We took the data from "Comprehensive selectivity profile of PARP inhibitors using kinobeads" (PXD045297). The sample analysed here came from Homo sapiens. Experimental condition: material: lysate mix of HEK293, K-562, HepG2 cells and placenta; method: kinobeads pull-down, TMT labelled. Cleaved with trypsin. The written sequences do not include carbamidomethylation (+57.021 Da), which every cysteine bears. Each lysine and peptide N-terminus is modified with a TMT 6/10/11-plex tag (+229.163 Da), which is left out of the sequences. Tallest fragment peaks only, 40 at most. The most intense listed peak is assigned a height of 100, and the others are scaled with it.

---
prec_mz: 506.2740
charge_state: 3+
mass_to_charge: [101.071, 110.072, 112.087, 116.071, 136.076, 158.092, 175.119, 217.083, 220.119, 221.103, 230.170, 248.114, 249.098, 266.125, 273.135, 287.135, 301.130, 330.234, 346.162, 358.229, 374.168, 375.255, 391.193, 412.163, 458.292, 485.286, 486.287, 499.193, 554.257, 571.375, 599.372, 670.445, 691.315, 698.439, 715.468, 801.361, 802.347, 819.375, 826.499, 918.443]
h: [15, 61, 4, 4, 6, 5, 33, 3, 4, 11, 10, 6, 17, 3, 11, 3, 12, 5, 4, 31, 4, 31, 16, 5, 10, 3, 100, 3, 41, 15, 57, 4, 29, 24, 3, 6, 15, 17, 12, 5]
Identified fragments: y1 +R 175.119, y3 +SE 391.193, y4 +Y 554.257, y5 +H 691.315, y5++ 346.162, y6 +Q 819.375, y7 +V 918.443, b1 +Q 358.229, b2 +Q 486.287, b3 +L 599.372, b4 +V 698.439, b5 +Q 826.499, y1-NH3 158.092, y2-NH3 287.135, y3-NH3 374.168, y6-H2O 801.361, y6-NH3 802.347, a1 330.234, a2 458.292, a3 571.375, a4 670.445, internal SE 217.083, internal QH 266.125, internal HY-CO 273.135, internal HY 301.130, imm(Q) 101.071, imm(H) 110.072, imm(R-NH3) 112.087, imm(Y) 136.076, whole tag 230.170
Ranked matches:
* QQLVQHYSER: confident, 99%
Modified residues: only the fixed ones
Theoretical neutral mass: 1515.7997 Da
Error: +0.3 ppm
Bonds covered: 8 of 9
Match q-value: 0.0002
Species: Homo sapiens
Observed mass: 1515.800 Da